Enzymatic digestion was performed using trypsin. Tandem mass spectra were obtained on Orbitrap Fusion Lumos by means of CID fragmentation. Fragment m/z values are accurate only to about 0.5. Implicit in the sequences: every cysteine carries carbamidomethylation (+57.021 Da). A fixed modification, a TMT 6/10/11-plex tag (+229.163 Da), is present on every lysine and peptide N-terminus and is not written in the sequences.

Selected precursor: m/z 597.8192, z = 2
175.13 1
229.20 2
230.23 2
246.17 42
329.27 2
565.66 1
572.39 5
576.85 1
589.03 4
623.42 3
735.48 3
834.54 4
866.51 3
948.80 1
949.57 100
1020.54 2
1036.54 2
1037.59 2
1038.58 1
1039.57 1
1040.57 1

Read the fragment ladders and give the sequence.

Converting the precursor at m/z 597.8192 (2+) to neutral mass gives 1193.624 Da.

y ions in order from the C-terminus, measured from water plus a proton (19.018):
y1 175.13: +156.11 = R
y2 246.17: +71.04 = A
y(n) 623.42: +377.25 = residues not identified by this step
y(n) 866.51: +243.09 = maybe D + Q, or E + N, or G + W, or R + S; order not shown
Last y ion to MH+: 328.12 = V with the terminal +229.16

b series read N-terminus first; origin at a proton (1.007):
b1 329.27: +328.26 = V with the terminal +229.16
b3 572.39: +243.12 = maybe D + Q, or E + N, or G + W, or R + S; order not shown
b4 735.48: +163.09 = Y
b5 834.54: +99.06 = V
b6 949.57: +115.03 = D
b7 1020.54: +70.97 = A
Between the last b ion and the whole peptide (MH+ - H2O): 156.08 = R

These singly charged ions give only part of the sequence: V<gap 243.12>YVDAR.

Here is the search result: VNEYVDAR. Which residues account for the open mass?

NE weighs 243.086, for the gap of 243.12.
The whole peptide comes to 1193.624 Da, against 1193.624 measured.

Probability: 99%
Fragment assignments: y1 (175.13), y2 (246.17), y5 (623.42), y7 (866.51), b1 (329.27), b3 (572.39), b4 (735.48), b5 (834.54), b6 (949.57), b7 (1020.54), y2-NH3 (229.20), prec-H2O 2+ (589.03)